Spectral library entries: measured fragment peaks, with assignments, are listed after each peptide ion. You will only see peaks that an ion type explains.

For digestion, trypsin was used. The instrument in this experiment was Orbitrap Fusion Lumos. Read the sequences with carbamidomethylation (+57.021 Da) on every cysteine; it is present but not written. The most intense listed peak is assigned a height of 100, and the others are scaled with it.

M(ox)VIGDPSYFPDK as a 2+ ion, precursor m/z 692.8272
129.102/13.0 <y1-H2O> | 130.086/4.8 <y1-NH3> | 136.076/5.4 <Imm-Y> | 147.113/12.2 <y1> | 171.113/3.3 <int IG> | 183.113/5.2 <b2-CH4SO>
185.092/4.5 <int PS> | 213.087/4.7 <int DP> | 219.116/100.0 <a2> | 247.111/37.6 <b2> | 262.140/6.9 <y2> | 296.197/10.1 <b3-CH4SO>
330.146/5.8 <int PSY-H2O> | 341.182/5.8 <y3-H2O> | 348.156/8.3 <int PSY> | 359.193/59.2 <y3> | 495.223/8.5 <int PSYF> | 506.261/26.6 <y4>
532.244/3.2 <b5> | 669.322/6.9 <y5> | 756.355/4.6 <y6> | 835.398/3.1 <y7-H2O> | 853.408/76.2 <y7> | 968.434/5.4 <y8>
1025.456/32.5 <y9> | 1138.539/32.2 <y10>
Confidence: very high